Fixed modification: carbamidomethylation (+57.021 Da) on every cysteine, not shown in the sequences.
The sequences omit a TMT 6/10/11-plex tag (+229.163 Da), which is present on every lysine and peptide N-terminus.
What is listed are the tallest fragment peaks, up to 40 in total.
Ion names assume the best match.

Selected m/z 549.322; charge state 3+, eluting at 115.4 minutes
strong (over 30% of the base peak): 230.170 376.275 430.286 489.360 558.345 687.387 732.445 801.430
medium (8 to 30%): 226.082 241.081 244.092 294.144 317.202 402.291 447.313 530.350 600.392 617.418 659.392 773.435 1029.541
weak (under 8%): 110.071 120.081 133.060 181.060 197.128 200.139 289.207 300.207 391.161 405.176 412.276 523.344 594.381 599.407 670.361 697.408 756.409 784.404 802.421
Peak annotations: 376.275 [y1+], 489.360 [y2+], 617.418 [y3+], 732.445 [y4+], 317.202 [b1+], 430.286 [b2+], 558.345 [b3+], 687.387 [b4+], 801.430 [b5+], 1029.541 [b7+], 599.407 [y3-H2O+], 600.392 [y3-NH3+], 412.276 [b2-H2O+], 670.361 [b4-NH3+], 784.404 [b5-NH3+], 289.207 [a1+], 402.291 [a2+], 530.350 [a3+], 659.392 [a4+], 773.435 [a5+], 226.082 [internal-EN-H2O], 244.092 [internal-EN], 230.170 [tag ion]
Putative peptide: SLQENIDQLK
Assignment confidence: 99%
Mods: only the fixed ones | Elemental formula: C66[13C]8H126N16[15N]2O23 | Theoretical neutral mass: 1644.9452 Da | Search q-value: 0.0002 | Protein match: Guanylate binding protein 7 (GBP7, A0A0B8S081) | Position in protein: 522-531 | Residues the ladder does not order: none

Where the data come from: Origin (species): Sus scrofa domesticus. Sample conditions: material: lung tissue; tmt mix: control and hydrogen sulfide inhalation lung samples; fraction: fraction 4. Proteins were proteolysed with trypsin. The instrument was Orbitrap Fusion Lumos, and the fragmentation method was HCD.